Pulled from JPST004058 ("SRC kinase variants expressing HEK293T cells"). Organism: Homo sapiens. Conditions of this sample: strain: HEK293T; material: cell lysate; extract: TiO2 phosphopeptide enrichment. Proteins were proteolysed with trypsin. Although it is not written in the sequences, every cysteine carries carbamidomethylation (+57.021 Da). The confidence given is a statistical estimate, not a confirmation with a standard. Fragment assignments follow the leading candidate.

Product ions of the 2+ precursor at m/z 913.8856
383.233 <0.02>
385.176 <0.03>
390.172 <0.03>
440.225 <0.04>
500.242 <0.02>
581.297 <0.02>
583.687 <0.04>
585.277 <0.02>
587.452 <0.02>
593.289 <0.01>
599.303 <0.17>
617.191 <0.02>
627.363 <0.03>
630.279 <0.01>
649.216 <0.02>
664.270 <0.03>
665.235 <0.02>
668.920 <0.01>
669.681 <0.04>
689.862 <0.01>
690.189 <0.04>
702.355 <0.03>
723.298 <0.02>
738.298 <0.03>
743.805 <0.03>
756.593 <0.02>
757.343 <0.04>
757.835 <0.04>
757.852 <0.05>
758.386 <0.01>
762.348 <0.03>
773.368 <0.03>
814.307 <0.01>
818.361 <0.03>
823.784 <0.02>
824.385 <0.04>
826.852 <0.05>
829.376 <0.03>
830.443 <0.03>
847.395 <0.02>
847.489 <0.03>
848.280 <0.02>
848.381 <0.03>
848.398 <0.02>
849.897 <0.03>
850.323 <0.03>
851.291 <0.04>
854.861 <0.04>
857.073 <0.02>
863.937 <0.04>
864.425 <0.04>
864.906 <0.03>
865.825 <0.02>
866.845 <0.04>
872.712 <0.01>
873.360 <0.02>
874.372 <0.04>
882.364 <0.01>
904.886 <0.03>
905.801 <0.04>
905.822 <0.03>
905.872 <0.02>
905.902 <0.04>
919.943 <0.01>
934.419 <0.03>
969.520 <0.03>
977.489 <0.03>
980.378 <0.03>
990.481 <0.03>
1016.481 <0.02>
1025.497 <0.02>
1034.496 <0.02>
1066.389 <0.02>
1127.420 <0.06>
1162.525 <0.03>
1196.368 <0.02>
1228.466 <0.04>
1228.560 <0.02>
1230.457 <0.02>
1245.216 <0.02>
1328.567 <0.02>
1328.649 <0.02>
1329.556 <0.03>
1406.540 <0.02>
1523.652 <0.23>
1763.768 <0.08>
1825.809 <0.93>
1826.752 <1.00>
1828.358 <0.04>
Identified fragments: 1826.752 -> prec+ | 1523.652 -> y12+ | 599.303 -> b6+ | 1127.420 -> y8+ | 826.852 -> y13++ | 1228.466 -> y9+ | 829.376 -> b8-H2O+ | 864.906 -> prec-H3PO4++ | 1162.525 -> b11+ | 664.270 -> y10++ | 980.378 -> y7+ | 934.419 -> b9+ | 904.886 -> prec-H2O++ | 665.235 -> y4+ | 581.297 -> b6-H2O+ | 500.242 -> b5+ | 847.395 -> b8+
Matches:
1) SSEPVVTM(+15.99)SVEY(+79.97)QM(+15.99)K, 99%
Molecular formula: C73H120N17O31PS2
Calculated monoisotopic mass: 1825.7515 Da
Error: +2.8 ppm
Intensity explained: 39%
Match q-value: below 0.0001
Protein match: Protein SON (SON, P18583)
Taxon: Homo sapiens
Neutral mass: 1825.757 Da